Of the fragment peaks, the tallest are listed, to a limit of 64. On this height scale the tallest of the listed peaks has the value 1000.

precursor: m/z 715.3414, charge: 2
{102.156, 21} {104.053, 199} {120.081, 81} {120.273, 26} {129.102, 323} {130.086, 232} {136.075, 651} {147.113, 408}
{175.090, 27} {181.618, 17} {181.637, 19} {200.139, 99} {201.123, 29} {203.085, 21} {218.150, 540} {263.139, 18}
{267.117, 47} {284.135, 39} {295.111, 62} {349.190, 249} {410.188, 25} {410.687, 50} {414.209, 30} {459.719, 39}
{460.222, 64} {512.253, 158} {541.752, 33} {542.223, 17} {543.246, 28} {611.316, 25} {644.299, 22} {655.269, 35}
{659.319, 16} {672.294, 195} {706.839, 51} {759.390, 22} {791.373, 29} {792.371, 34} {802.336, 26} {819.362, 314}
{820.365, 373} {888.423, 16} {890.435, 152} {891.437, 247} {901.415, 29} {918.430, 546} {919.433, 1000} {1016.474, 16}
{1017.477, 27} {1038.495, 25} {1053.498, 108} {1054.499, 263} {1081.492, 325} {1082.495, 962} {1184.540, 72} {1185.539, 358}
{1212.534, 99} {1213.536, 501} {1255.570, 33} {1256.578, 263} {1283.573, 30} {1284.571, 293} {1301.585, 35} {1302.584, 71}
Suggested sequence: [+42.0106]-ASGREEFVYMAK - confident, 99%
Chemical formula: C63H96N16O20S
Calculated monoisotopic mass: 1428.6708 Da
Precursor mass error: -1.8 ppm
Bond coverage: 8 of 11
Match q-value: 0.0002
Fragment ions: {"104.05": "imm M", "120.08": "imm F", "129.10": "y1-18", "130.09": "y1-17", "136.08": "imm Y", "147.11": "y1", "175.09": "internal MA-28", "200.14": "y2-18", "201.12": "y2-17", "203.09": "internal MA", "218.15": "y2", "263.14": "internal VY", "267.12": "internal YM-28", "295.11": "internal YM", "349.19": "y3", "410.19": "b7^2+", "414.21": "b4", "459.72": "b8^2+", "512.25": "y4", "543.25": "b5", "611.32": "y5", "644.30": "a6", "655.27": "b6-17", "672.29": "b6", "791.37": "a7", "802.34": "b7-17", "819.36": "b7", "890.44": "a8", "918.43": "b8", "1016.47": "y8", "1053.50": "a9", "1081.49": "b9", "1184.54": "a10", "1212.53": "b10", "1255.57": "a11", "1283.57": "b11"}

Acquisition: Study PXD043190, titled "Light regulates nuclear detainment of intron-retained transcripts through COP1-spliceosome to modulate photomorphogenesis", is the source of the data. The analysed material came from Arabidopsis thaliana. Sample details: genotype: DCS3 overexpression (HA tag); treatment: immunoprecipitation bait DCS3 (HA tag). Peptides were produced with trypsin as the protease. The mass spectrometer used was Orbitrap Fusion, with HCD as the fragmentation method.